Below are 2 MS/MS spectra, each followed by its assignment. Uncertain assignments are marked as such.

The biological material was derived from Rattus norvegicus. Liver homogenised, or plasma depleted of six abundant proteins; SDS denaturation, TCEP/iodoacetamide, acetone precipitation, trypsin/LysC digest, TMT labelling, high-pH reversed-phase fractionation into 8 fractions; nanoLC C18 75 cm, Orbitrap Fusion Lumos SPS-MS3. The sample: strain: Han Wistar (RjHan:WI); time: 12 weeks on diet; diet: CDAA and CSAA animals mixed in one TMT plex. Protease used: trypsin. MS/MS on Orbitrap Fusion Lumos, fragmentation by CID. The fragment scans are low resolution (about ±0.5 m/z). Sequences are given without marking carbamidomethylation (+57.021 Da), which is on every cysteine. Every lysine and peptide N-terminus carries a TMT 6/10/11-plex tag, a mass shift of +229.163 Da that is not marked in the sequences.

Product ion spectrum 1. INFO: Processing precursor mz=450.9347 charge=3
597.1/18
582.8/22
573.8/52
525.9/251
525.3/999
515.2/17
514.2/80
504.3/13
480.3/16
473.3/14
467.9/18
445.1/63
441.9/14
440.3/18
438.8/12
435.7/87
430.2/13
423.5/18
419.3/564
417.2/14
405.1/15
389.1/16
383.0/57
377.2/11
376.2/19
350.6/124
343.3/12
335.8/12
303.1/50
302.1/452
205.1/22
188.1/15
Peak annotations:
* 525.3 = b5²⁺
* 419.3 = b3²⁺
* 302.1 = y2
* 350.6 = b5³⁺
* 514.2 = y4
* 445.1 = prec-H2O³⁺
* 383.0 = b6³⁺
* 573.8 = b6²⁺
* 205.1 = y1
* 515.2 = y4 isotope
Top hit: IHKPDPW
Match confidence: very high, 99%
Modifications: only the fixed ones
Theoretical neutral mass: 1349.7862 Da
Precursor error: -2.9 ppm
Neutral mass: 1349.782 Da

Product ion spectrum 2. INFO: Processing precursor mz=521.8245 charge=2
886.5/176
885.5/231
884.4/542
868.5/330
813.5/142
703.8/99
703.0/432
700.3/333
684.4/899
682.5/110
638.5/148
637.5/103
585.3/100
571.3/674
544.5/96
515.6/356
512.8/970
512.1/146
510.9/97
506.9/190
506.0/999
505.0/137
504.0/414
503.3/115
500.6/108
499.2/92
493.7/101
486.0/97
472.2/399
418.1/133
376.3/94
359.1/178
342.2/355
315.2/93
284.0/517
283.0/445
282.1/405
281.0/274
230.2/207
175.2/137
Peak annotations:
* 512.8 = prec-H2O²⁺
* 684.4 = b4
* 571.3 = y5 or b3
* 472.2 = y4 or b2
* 700.3 = y6
* 868.5 = b6
* 359.1 = y3
* 175.2 = y1
* 315.2 = a1
Top hit: LEVIPSR
Match confidence: moderate, 80%
Alternatives: DLILSPR [very low, 15%]
More than one sequence is compatible with the scan.
Neutral mass: 1041.634 Da